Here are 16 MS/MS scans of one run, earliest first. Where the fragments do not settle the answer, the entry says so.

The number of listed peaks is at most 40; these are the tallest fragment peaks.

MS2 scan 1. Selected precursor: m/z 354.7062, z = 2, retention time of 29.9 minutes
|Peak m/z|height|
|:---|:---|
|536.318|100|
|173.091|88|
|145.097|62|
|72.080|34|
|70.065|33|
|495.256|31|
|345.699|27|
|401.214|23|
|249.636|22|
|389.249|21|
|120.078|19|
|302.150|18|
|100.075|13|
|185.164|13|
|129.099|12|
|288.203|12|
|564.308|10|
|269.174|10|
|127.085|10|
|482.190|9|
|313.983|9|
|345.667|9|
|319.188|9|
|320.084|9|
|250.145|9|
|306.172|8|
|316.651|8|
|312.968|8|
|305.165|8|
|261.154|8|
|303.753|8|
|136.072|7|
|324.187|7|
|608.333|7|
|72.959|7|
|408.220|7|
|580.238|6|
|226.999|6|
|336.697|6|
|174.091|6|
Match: VLSFGGK at M+1
Posterior probability: 65%
Other candidates: none of these (prob. 35%)
Fragment assignments:
  261.154 y3
  408.220 y4
  495.256 y5
  608.333 y6
  185.164 a2
  345.699 parent-NH3++
  72.080 immonium V
  120.078 immonium F

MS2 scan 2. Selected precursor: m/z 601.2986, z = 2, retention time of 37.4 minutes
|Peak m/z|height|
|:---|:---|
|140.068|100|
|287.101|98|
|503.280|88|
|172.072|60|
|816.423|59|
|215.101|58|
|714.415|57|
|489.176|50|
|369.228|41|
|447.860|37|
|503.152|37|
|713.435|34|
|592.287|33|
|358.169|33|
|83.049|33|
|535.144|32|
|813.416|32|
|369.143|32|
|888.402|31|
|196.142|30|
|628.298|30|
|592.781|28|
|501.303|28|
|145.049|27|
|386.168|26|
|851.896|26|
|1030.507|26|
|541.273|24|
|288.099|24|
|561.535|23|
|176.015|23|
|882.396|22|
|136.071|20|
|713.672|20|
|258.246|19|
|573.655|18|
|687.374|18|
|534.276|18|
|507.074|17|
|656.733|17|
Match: GNDVCPIPGTTK
Posterior probability: 65%
Other candidates: none of these (prob. 35%)
Fragment assignments:
  503.280 y5
  816.423 y8
  1030.507 y10
  172.072 b2
  287.101 b3
  386.168 b4
  489.176 b5
  369.143 b4-NH3
  358.169 a4
  592.287 parent-H2O++
  592.781 parent-NH3++

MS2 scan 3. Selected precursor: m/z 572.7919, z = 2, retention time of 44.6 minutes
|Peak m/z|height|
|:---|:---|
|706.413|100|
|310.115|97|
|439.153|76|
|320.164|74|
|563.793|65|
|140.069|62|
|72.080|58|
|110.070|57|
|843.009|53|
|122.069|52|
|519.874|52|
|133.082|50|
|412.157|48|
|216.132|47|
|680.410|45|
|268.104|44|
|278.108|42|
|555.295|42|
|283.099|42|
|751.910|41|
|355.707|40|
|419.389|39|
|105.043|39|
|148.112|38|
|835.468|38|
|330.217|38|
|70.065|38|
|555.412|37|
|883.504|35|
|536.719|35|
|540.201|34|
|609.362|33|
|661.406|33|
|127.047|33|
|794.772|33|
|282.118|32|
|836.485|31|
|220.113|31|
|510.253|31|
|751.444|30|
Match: (fo)-SGHETFALVR
Posterior probability: 20%
Other candidates: S(fo)GHETFALVR (prob. 5%); none of these (prob. 75%)
The peaks do not settle the modification site.
Fragment assignments, assuming the first:
  706.413 y6
  835.468 y7
  310.115 b3
  439.153 b4
  540.201 b5
  282.118 a3
  563.793 parent-H2O++
  72.080 immonium V
  110.070 immonium H

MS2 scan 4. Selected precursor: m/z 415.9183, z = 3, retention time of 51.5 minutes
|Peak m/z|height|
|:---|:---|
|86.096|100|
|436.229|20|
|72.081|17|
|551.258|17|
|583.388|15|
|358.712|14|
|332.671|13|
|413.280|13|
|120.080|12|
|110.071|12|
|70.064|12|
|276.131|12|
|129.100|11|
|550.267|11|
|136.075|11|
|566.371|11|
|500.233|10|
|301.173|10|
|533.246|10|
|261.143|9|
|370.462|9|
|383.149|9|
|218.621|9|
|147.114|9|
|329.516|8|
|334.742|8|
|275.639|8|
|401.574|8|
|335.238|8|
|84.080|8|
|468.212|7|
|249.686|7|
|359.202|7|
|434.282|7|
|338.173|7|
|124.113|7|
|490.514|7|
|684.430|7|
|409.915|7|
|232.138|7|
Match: KIK(carb)IGINGFGR
Posterior probability: 60%
Other candidates: K(carb)IKIGINGFGR (prob. 25%)
The peaks do not settle the modification site.
Fragment assignments, assuming the first:
  232.138 y2
  436.229 y4
  218.621 y4++
  550.267 y5
  275.639 y5++
  413.280 b3
  583.388 b5
  434.282 b8++
  533.246 y5-NH3
  566.371 b5-NH3
  409.915 parent-H2O+++
  84.080 immonium K-NH3
  86.096 immonium L/I
  120.080 immonium F

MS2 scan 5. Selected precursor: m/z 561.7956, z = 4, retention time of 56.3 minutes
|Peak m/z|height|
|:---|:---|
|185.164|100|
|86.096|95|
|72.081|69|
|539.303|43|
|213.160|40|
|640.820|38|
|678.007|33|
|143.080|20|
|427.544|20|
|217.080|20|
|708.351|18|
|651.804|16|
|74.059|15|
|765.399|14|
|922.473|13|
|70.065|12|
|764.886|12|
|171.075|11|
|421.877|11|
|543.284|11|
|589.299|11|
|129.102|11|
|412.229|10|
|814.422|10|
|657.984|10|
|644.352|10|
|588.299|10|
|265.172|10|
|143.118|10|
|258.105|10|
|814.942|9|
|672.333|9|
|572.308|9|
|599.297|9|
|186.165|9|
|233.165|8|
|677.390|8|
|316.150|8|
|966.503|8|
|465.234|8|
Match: LVSTSEVILPNSENTVGGHLR, carrying a sodium ion in place of a proton (+21.982 Da) at an undetermined site
Posterior probability: 40%
Other candidates: none of these (prob. 60%)
Fragment assignments:
  539.303 y5
  651.804 y12++
  708.351 y13++
  764.886 y14++
  814.422 y15++
  543.284 y15+++
  922.473 y17++
  678.007 y19+++
  213.160 b2
  599.297 b6-H2O
  185.164 a2
  217.080 SE internal
  316.150 SEV internal
  70.065 immonium P
  72.081 immonium V
  74.059 immonium T
  86.096 immonium L/I
  186.165 a2 M+1

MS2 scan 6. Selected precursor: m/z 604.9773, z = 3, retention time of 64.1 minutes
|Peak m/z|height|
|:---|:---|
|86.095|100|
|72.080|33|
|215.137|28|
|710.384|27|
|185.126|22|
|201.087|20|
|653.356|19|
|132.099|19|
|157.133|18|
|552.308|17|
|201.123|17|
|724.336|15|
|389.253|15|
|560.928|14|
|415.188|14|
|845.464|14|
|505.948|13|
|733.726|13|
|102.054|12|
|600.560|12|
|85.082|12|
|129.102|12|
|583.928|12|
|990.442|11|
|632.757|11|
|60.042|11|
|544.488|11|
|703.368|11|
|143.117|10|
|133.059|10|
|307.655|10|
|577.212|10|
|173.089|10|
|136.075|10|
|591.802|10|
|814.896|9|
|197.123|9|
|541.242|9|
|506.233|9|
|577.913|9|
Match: unidentified

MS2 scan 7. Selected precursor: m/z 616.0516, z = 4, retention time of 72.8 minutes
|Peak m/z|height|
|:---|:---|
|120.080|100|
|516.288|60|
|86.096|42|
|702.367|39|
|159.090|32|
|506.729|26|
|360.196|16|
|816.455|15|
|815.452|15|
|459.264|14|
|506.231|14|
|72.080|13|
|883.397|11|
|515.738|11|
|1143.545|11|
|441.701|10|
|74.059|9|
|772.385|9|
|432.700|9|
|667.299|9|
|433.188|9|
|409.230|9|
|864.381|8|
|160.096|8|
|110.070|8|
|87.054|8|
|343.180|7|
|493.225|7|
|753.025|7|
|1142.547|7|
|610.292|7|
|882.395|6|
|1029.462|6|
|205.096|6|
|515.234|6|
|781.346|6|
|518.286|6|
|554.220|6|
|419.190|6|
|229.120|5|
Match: no peptide assigned

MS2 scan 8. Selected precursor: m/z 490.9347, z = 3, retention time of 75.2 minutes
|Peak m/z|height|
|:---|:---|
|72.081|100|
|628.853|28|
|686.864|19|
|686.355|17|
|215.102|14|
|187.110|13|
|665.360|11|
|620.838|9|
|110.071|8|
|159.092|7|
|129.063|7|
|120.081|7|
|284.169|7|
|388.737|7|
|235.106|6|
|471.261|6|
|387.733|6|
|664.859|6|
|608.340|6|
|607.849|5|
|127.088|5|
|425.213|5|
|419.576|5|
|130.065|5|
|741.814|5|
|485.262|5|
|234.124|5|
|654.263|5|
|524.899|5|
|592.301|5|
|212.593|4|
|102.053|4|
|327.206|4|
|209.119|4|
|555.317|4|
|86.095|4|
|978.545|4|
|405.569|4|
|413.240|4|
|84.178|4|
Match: not identified

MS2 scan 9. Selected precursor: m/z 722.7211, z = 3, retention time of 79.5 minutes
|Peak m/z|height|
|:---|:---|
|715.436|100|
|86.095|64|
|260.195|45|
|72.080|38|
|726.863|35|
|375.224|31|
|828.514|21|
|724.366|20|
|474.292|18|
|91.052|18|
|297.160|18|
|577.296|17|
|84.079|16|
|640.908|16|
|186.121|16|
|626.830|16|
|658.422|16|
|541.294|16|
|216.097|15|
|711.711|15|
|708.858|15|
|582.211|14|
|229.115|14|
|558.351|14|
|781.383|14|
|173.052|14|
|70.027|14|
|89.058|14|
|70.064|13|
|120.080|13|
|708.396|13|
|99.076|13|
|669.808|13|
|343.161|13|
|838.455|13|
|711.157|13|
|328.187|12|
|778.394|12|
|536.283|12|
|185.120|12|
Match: no reliable match

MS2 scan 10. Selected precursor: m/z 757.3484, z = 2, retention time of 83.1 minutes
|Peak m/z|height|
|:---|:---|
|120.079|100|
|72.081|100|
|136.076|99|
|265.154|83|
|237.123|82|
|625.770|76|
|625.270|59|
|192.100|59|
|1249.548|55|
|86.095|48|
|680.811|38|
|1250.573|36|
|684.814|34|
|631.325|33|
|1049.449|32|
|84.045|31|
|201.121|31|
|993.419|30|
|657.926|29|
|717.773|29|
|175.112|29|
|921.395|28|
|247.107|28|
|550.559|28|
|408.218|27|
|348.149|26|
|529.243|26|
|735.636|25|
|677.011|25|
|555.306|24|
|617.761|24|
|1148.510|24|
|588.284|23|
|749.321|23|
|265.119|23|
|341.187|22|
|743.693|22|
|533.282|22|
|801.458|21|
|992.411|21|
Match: YTTVDEYLNQFV with a sodium ion in place of a proton (+21.982 Da); the site is not settled
Posterior probability: 40%
Other candidates: none of these (prob. 60%)
Fragment assignments:
  265.154 y2
  1049.449 y8
  1148.510 y9
  265.119 b2
  1249.548 b10
  247.107 b2-H2O
  348.149 b3-H2O
  237.123 a2
  201.121 TV internal
  72.081 immonium V
  84.045 immonium E-H2O
  86.095 immonium L/I
  120.079 immonium F
  136.076 immonium Y

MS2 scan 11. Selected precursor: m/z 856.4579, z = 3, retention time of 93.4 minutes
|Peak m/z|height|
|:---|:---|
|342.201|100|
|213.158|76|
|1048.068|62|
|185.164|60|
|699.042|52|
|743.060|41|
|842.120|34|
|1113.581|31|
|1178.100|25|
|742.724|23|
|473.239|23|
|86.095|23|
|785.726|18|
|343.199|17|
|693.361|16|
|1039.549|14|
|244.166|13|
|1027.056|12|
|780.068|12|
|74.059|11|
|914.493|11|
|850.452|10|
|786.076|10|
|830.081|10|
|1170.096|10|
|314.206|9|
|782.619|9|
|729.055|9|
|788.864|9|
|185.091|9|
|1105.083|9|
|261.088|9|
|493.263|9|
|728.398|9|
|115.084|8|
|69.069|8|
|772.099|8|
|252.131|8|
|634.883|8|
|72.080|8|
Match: IVEMPK(carb)LGESAAIEALKEWGQPK
Posterior probability: 15%
Other candidates: LVEMPK(carb)LGESAAIEAIKEWGQPK (prob. 15%); none of these (prob. 70%)
The sequence fits with Ile and with Leu.
Fragment assignments, assuming the first:
  74.059 y1++
  244.166 y2
  1048.068 y19++
  1113.581 y20++
  742.724 y20+++
  1178.100 y21++
  213.158 b2
  342.201 b3
  473.239 b4
  1039.549 y9-NH3
  1105.083 y20-NH3++
  185.164 a2
  314.206 a3
  850.452 parent-H2O+++
  261.088 EM internal
  72.080 immonium V
  86.095 immonium L/I
  743.060 y20+++ M+1

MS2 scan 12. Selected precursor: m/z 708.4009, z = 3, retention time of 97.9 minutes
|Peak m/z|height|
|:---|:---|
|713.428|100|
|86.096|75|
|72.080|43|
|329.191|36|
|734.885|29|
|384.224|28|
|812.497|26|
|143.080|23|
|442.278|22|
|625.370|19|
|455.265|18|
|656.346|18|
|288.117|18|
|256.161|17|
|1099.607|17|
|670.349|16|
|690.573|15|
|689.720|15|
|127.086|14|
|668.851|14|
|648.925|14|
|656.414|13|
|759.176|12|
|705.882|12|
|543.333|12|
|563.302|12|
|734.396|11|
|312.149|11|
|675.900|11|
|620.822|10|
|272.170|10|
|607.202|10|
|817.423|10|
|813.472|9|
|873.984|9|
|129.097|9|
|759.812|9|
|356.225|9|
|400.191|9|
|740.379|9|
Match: AALQAGIDK(carb)LTDAVGLTLGPR
Posterior probability: 90%
Modified residues: carbamylation on K9
Molecular formula: C92H159N27O30
Monoisotopic mass: 2122.1746 Da
Stretches of unproven order: G6-I7, K9-L10, T11-D12, P20-R21
Fragment assignments:
  272.170 y2
  329.191 y3
  442.278 y4
  543.333 y5
  656.414 y6
  713.428 y7
  812.497 y8
  1099.607 y11
  143.080 b2
  256.161 b3
  384.224 b4
  455.265 b5
  625.370 b7
  740.379 b8
  620.822 b12++
  656.346 b13++
  705.882 b14++
  734.396 b15++
  288.117 TDA internal
  72.080 immonium V
  86.096 immonium L/I

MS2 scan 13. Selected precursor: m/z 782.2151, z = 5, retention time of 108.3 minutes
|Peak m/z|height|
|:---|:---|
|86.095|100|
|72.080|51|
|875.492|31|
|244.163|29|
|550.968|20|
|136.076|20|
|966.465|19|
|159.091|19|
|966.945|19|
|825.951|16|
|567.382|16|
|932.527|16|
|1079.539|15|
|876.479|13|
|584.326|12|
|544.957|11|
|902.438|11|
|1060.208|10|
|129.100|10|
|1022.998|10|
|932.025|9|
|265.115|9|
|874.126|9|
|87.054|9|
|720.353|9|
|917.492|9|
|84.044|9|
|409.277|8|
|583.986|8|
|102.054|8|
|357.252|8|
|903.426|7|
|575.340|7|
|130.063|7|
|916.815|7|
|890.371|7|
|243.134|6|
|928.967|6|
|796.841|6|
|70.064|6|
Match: VPVLVHHDKPLAESQVILEYIDETWENYPILPK + a sodium ion in place of a proton (+21.982 Da) (site open)
Posterior probability: 40%
Other candidates: none of these (prob. 60%)
Fragment assignments:
  244.163 y2
  357.252 y3
  567.382 y5
  966.465 y15++
  1022.998 y16++
  1079.539 y17++
  409.277 b4
  825.951 b15++
  550.968 b15+++
  875.492 b16++
  583.986 b16+++
  932.025 b17++
  129.100 y1-H2O
  243.134 LE internal
  70.064 immonium P
  72.080 immonium V
  84.044 immonium E-H2O
  86.095 immonium L/I
  87.054 immonium N
  102.054 immonium E
  136.076 immonium Y
  159.091 immonium W
  584.326 b16+++ M+1
  932.527 b17++ M+1

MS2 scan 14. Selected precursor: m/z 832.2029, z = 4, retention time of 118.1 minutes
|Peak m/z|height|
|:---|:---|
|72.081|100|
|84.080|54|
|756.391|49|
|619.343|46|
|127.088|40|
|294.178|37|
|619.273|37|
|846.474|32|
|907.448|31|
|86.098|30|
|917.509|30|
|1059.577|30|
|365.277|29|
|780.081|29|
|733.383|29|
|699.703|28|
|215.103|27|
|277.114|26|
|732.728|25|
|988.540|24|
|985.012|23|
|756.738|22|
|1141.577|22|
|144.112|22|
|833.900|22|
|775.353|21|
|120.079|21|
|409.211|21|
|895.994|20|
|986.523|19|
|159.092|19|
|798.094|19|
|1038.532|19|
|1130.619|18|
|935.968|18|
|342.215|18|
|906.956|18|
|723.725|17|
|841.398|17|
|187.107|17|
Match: FEENVGVPDLKEDQVLIK(carb)VAAAALNPIDFK
Posterior probability: 30%
Other candidates: FEENVGVPDLK(carb)EDQVLIKVAAAALNPIDFK (prob. 10%); none of these (prob. 60%)
The peaks do not settle the modification site.
Fragment assignments, assuming the first:
  294.178 y2
  409.211 y3
  619.343 y5
  733.383 y6
  846.474 y7
  917.509 y8
  988.540 y9
  1059.577 y10
  1130.619 y11
  277.114 b2
  619.273 b5
  775.353 b7
  906.956 b16++
  699.703 b18+++
  732.728 b19+++
  756.391 b20+++
  780.081 b21+++
  841.398 b15-H2O++
  342.215 K(carb)VA internal
  72.081 immonium V
  84.080 immonium K-NH3
  86.098 immonium L/I
  120.079 immonium F

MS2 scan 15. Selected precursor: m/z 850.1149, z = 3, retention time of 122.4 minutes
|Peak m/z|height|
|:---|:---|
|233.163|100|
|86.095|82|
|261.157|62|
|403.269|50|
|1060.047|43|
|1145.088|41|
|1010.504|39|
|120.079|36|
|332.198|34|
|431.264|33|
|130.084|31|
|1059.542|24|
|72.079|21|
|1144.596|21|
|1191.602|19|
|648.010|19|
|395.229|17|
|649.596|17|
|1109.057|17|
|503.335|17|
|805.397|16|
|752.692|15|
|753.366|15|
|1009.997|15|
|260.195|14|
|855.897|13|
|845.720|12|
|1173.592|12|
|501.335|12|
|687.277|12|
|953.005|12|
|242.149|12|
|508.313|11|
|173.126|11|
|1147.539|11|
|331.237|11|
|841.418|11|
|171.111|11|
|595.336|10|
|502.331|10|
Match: LFAVVDDIFCLFNGHIENVAALK
Posterior probability: 90%
Modified residues: none
Molecular formula: C119H182N28O32S
Monoisotopic mass: 2547.3196 Da
Stretches of unproven order: L1-F2, D6-N18, V19-A20, L22-K23
Fragment assignments:
  260.195 y2
  331.237 y3
  501.335 y5
  1009.997 y18++
  1059.542 y19++
  1109.057 y20++
  1144.596 y21++
  261.157 b2
  332.198 b3
  431.264 b4
  1145.088 b21++
  130.084 y1-NH3
  233.163 a2
  403.269 a4
  171.111 AV internal
  242.149 VAA internal
  72.079 immonium V
  86.095 immonium L/I
  120.079 immonium F
  1060.047 y19++ M+1

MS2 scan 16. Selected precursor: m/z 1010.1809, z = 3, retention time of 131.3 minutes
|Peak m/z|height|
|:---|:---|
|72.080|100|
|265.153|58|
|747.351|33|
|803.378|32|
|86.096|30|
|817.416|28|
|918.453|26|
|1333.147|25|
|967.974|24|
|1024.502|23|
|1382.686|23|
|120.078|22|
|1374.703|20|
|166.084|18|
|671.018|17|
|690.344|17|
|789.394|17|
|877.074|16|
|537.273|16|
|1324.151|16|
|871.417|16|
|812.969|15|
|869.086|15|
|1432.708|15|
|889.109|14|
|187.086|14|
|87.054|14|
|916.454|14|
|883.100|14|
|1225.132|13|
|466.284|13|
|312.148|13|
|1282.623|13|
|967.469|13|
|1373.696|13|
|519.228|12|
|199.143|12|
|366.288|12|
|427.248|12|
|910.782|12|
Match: HLE(me)EHVSNLMSSNIVQTLGTMLDTVVF
Posterior probability: 20%
Other candidates: HLEE(me)HVSNLMSSNIVQTLGTMLDTVVF (prob. 20%); none of these (prob. 60%)
The peaks do not settle the modification site.
Fragment assignments, assuming the first:
  166.084 y1
  265.153 y2
  537.273 b9++
  803.378 b14++
  967.469 b17++
  1225.132 b22++
  1282.623 b23++
  1333.147 b24++
  1382.686 b25++
  1324.151 b24-H2O++
  1373.696 b25-H2O++
  199.143 VV internal
  72.080 immonium V
  86.096 immonium L/I
  87.054 immonium N
  967.974 b17++ M+1

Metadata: The origin of the sample is Morus alba. Experimental condition: material: suspension culture cells; extract: total protein, phenol extraction, tryptic digest. The digesting enzyme was trypsin. Acquisition details: instrument 6550 iFunnel Q-TOF LC/MS, fragmentation CID.